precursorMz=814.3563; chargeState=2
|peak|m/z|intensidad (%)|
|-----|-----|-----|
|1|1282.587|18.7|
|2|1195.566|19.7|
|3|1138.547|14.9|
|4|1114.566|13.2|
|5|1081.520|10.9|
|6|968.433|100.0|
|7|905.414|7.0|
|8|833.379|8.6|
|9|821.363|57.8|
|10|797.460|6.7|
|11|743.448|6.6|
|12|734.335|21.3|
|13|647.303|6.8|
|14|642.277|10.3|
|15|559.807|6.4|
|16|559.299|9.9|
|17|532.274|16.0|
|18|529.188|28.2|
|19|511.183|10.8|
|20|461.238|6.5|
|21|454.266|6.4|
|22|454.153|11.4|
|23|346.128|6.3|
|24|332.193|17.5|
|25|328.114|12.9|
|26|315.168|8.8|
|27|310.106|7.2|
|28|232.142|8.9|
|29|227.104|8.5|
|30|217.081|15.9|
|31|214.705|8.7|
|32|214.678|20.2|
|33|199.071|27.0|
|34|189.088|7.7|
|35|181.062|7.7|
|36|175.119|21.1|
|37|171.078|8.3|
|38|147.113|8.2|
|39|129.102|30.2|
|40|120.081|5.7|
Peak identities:
147.113: y_1 +K
332.193: y_3 +NA
461.238: y_4 +E
532.274: y_5 +A
647.303: y_6 +D
734.335: y_7 +S
821.363: y_8 +S
968.433: y_9 +F
1081.520: y_10 +I
1138.547: y_11 +G
1195.566: y_12 +G
1282.587: y_13 +S
217.081: b_2 +ES
346.128: b_3 +E
129.102: y_1-H2O
315.168: y_3-NH3
199.071: b_2-H2O
328.114: b_3-H2O
529.188: b_6-H2O
642.277: b_7-H2O
189.088: a_2
120.081: F immonium
Likeliest peptide: ESESGGIFSSDAENAK (99%)
Mods: none
Molecular formula: C66H102N18O30
Calculated monoisotopic mass: 1626.7009 Da
Precursor mass error: -1.8 ppm
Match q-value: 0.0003
Protein match: non-specific serine/threonine protein kinase (LOC100842999, A0A0Q3ECS9)
Protein positions: 138-153
Organism: Brachypodium distachyon
Observed mass: 1626.698 Da

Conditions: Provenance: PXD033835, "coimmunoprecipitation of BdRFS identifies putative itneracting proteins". Sample organism: Brachypodium distachyon. Sample details: material: leaf; health: healthy; extract: co-immunoprecipitation eluate, in-gel trypsin digest. Peptides were generated by digestion with trypsin. Acquired on Q Exactive HF. Fragment peaks have been charge-reduced to 1+ wherever their charge could be determined.